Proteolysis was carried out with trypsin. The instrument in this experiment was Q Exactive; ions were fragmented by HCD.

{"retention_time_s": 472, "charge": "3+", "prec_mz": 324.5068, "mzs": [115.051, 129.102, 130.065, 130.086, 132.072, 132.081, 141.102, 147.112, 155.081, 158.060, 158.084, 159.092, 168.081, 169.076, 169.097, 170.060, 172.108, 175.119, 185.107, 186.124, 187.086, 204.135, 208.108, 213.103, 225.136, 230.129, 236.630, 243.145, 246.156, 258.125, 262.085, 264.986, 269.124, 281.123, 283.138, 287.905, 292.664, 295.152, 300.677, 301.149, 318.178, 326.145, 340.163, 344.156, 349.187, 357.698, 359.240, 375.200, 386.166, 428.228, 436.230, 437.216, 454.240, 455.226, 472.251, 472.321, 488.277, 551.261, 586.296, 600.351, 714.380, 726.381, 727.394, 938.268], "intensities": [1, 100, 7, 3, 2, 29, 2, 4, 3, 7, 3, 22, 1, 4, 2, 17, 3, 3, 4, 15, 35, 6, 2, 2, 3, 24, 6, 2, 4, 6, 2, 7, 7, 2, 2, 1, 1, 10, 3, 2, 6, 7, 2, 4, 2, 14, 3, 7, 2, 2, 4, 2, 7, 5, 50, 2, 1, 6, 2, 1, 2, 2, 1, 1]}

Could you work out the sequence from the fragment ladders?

Converting the precursor at m/z 324.5068 (3+) to neutral mass gives 970.499 Da.

y ladder, read from the C-terminal end, beginning with water plus a proton (19.018):
y1 147.112: +128.094 = K
y2 204.135: +57.023 = G
y3 318.178: +114.043 = N
y4 375.200: +57.022 = G
y5 472.251: +97.051 = P
y6 600.351: +128.100 = K
y ion 714.380: +114.029 = tentatively N, or G + G
What remains between the final y ion and the whole peptide (MH+)? 257.13 = a gap, perhaps A + W, or E + K

So far the sequence reads {257.13}{114.029}KPGNGK, with masses in place of the unread parts.

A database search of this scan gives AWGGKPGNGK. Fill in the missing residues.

AW accounts for the 257.13 gap (calc. 257.116).
GG accounts for the 114.029 gap (calc. 114.043).
The peptide's calculated mass is 970.498 Da.

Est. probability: 99%
Labelled peaks: y1-H2O 129.102, y1-NH3 130.086, y1 147.112, W immonium 159.092, y2-H2O 186.124, y2 204.135, a2 230.129, y5^2 236.630, int(GGK) 243.145, b2 258.125, int(PGN) 269.124, y6^2 300.677, y3-NH3 301.149, y3 318.178, int(PGNG) 326.145, y8-NH3^2 349.187, y8^2 357.698, y4 375.200, y5-NH3 455.226, y5 472.251, y6 600.351, y8 714.380